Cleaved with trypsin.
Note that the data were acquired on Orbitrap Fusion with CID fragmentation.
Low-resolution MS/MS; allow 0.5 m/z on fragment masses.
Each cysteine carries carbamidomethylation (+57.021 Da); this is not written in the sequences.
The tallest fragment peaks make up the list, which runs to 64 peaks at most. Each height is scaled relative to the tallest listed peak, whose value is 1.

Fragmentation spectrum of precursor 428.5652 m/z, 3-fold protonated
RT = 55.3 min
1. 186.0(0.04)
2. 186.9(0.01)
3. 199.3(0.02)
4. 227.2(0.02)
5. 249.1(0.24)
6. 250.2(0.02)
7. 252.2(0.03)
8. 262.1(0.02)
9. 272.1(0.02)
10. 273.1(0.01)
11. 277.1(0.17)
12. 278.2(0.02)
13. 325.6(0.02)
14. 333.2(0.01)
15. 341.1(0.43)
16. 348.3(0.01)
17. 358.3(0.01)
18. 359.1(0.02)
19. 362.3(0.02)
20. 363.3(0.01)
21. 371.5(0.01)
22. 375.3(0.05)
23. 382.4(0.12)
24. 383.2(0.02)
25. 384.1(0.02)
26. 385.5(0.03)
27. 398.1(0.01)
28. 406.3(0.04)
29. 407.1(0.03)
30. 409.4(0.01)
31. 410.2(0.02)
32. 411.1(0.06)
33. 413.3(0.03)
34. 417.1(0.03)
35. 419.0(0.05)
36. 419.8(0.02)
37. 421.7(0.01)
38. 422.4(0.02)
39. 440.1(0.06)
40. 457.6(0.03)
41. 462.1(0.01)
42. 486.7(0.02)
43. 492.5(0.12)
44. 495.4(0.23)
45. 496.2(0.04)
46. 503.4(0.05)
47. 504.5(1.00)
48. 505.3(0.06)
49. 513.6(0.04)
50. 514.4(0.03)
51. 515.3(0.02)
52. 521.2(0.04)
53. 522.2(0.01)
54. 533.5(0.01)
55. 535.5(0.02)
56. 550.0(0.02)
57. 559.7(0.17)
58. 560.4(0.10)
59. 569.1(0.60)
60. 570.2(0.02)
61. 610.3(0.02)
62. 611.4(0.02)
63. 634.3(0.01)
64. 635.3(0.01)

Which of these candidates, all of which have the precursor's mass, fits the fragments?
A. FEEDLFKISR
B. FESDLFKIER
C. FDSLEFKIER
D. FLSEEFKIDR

Choose A, FEEDLFKISR. A count of matched b and y ions gives 13 for A, 5 for B, 4 for C and 2 for D.

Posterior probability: 0.99
Fragment matches:
m/z 249.1: a2
m/z 277.1: b2
m/z 375.3: y3
m/z 382.4: y6^2+ or b6-H2O^2+
m/z 406.3: b3
m/z 495.4: y8-H2O^2+
m/z 503.4: y4
m/z 504.5: y8^2+
m/z 521.2: b4
m/z 522.2: b4 M+1
m/z 569.1: y9^2+